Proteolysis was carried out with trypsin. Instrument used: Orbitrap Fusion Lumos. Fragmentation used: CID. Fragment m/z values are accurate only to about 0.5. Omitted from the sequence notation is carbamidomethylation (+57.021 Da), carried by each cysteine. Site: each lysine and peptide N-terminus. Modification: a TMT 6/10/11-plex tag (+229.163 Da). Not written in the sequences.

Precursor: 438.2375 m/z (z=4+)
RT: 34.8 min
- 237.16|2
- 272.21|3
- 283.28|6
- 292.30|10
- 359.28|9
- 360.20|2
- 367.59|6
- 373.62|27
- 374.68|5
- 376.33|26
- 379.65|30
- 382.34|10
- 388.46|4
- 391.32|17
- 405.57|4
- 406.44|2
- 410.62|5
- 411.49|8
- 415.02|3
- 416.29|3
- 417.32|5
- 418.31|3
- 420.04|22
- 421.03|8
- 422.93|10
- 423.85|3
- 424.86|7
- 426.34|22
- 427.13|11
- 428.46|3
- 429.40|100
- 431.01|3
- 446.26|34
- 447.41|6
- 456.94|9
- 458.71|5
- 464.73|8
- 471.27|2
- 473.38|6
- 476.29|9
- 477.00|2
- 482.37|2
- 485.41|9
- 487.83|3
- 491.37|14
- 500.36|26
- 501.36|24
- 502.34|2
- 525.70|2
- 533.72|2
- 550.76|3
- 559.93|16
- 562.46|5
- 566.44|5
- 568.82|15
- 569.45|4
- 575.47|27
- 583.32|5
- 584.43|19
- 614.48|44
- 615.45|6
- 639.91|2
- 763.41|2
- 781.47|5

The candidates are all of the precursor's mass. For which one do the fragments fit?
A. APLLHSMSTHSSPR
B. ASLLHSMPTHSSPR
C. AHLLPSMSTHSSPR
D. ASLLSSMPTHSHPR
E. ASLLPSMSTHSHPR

B, peptide ASLLHSMPTHSSPR.

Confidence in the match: 0.99
Fragment annotation: 272.21 is y2 | 292.30 is y5++ | 359.28 is y3 | 376.33 is b5++ | 379.65 is y10+++ | 382.34 is y7-H2O++ | 391.32 is y7++ | 420.04 is b6++ | 446.26 is y4 | 447.41 is y4 isotope | 456.94 is y8++ | 473.38 is a3 | 476.29 is b7-H2O++ | 485.41 is b7++ | 491.37 is y9-H2O++ | 500.36 is y9++ | 559.93 is y10-H2O++ | 568.82 is y10++ | 575.47 is b9-H2O++ | 583.32 is y5 | 584.43 is b9++ | 614.48 is b4 | 615.45 is b4 isotope | 781.47 is y7